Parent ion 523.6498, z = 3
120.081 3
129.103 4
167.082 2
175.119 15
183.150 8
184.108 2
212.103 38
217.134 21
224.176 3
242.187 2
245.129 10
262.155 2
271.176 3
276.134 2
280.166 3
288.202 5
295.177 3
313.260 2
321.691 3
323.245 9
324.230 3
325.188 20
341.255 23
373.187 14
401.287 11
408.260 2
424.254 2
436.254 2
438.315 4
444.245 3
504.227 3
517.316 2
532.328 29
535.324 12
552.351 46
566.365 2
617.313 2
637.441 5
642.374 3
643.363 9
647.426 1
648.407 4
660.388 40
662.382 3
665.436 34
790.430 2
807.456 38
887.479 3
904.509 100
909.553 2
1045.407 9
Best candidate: KLVPNIPFQMLLR
ID confidence: 99%
Observed mass: 1567.928 Da; Order not shown by the fragments: K1-L2, P4-N5
Peaks accounted for:
| m/z | ion |
|---|---|
| 120.08 | Imm-F |
| 175.12 | y1 |
| 184.11 | int. PN-CO |
| 212.10 | int. PN |
| 217.13 | int. PF-CO |
| 224.18 | b2-H2O |
| 242.19 | b2 |
| 245.13 | int. PF |
| 271.18 | y2-NH3 |
| 276.13 | int. FQ |
| 288.20 | y2 |
| 313.26 | a3 |
| 323.25 | b3-H2O |
| 324.23 | b3-NH3 |
| 325.19 | int. PNI |
| 341.26 | b3 |
| 373.19 | int. PFQ |
| 401.29 | y3 |
| 424.25 | int. LVPN |
| 444.25 | y7-NH3 2+ |
| 504.23 | int. PFQM |
| 532.33 | y4 |
| 535.32 | b5-NH3 |
| 552.35 | b5 |
| 617.31 | int. PFQML |
| 637.44 | a6 |
| 643.36 | y5-NH3 |
| 647.43 | b6-H2O |
| 648.41 | b6-NH3 |
| 660.39 | y5 |
| 665.44 | b6 |
| 790.43 | y6-NH3 |
| 807.46 | y6 |
| 887.48 | y7-NH3 |
| 904.51 | y7 |
| 909.55 | b8 |

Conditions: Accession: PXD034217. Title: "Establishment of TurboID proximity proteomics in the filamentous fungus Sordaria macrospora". The sample was sourced from Sordaria macrospora. Mycelium ground in liquid nitrogen, lysed, SDS-denatured; biotinylated proteins enriched on Strep-Tactin Sepharose, short SDS-PAGE, in-gel trypsin digest, C18 StageTips; nanoLC C18 50 cm, Q Exactive HF, HCD, label-free quantification (MaxQuant). The sample: material: mycelium; medium: Sordaria Westergaard's medium with 50 nM biotin and 40 mg/L arginine; time: 4 days growth; treatment: biotin boost 10 µM, 30 min; extract: biotin affinity purification (Strep-Tactin). Peptides were produced with trypsin as the protease. Measurements were performed with Q Exactive HF as the instrument. Where isotope peaks gave a fragment's charge, it was converted to its singly charged m/z.